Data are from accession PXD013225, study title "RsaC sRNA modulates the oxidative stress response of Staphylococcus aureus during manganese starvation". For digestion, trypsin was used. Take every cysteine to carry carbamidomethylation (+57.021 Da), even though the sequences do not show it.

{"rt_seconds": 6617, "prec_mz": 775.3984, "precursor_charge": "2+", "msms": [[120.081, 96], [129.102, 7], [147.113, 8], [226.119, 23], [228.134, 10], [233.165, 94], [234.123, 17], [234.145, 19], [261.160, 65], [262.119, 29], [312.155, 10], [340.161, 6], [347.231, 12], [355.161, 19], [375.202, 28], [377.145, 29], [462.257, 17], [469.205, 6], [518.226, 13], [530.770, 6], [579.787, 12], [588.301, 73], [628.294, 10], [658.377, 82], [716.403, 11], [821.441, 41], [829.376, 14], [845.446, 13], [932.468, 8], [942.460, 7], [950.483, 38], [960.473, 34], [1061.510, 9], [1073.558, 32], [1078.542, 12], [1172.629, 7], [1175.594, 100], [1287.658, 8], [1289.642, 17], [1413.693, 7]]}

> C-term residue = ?
K (lysine).

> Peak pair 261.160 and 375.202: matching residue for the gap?
The separation is 114.042, consistent with asparagine (N) at residue mass 114.043.

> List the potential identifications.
{"FLNPQEYPVDLSK": 0.99}

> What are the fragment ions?
120.081 imm F | 129.102 y1-H2O | 147.113 y1 | 226.119 internal PQ | 228.134 internal LN | 233.165 a2 | 234.145 y2 | 261.160 b2 | 312.155 internal PVD | 340.161 internal NPQ | 347.231 y3 | 355.161 internal PQE | 375.202 b3 | 462.257 y4 | 469.205 internal NPQE | 518.226 internal PQEY | 530.770 y9-H2O 2+ | 579.787 y10-NH3 2+ | 588.301 y10 2+ | 658.377 y6 | 821.441 y7 | 932.468 y8-H2O | 950.483 y8 | 1061.510 y9-NH3 | 1078.542 y9 | 1175.594 y10 | 1289.642 y11

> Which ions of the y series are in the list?
y1, y2, y3, y4, y6, y7, y8, y9, y10 and y11.

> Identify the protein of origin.
NH(3)-dependent NAD(+) synthetase (nadE, A0A380EL27), residues 353 to 365 (not unique: other genes encoding it, 14).

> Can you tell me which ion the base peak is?
Ion y10 is the peak at m/z 1175.594: the last 10 residues (PQEYPVDLSK), charge 1+.